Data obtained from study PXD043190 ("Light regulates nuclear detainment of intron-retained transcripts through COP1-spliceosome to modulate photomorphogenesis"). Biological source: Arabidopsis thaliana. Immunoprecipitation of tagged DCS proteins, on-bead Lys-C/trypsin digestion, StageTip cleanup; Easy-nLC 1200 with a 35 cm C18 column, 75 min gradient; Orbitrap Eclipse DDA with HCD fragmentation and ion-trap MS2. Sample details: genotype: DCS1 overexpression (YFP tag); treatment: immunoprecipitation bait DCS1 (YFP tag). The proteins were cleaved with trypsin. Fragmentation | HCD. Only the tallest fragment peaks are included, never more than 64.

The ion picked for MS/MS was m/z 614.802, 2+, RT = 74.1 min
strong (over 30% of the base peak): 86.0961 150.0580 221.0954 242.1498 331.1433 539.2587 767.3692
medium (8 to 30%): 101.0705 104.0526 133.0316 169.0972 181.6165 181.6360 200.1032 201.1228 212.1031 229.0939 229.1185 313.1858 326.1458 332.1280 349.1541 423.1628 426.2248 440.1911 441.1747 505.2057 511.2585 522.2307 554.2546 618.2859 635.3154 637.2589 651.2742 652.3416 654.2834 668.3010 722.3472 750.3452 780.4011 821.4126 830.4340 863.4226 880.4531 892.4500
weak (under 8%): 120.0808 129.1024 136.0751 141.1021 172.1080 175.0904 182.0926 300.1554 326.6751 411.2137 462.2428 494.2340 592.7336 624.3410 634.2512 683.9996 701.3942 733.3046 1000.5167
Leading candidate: IDPNNNVIQAM (confidence 0.99)
Modified residues: none
Matched intensity: 67%
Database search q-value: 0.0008
Protein: DEAD-box ATP-dependent RNA helicase 12 (RH12, Q9M2E0)
Protein positions: 186-196
Order not fixed by the main ion series: I1-D2, P3-N5
Labelled peaks: 86.10 immonium L/I | 101.07 immonium Q | 104.05 immonium M | 150.06 y1+ | 172.11 int. QA-CO | 200.10 int. QA | 201.12 a2+ | 212.10 int. PN | 221.10 y2+ | 229.09 int. NN | 229.12 b2+ | 242.15 int. IQ | 313.19 int. IQA | 326.15 int. PNN | 331.14 y3-H2O+ | 332.13 y3-NH3+ | 349.15 y3+ | 440.19 int. PNNN | 441.17 int. DPNN | 462.24 y4+ | 539.26 int. PNNNV | 554.25 b5+ | 651.27 b6-NH3+ | 652.34 int. PNNNVI | 668.30 b6+ | 750.35 b7-NH3+ | 767.37 b7+ | 863.42 b8-NH3+ | 880.45 b8+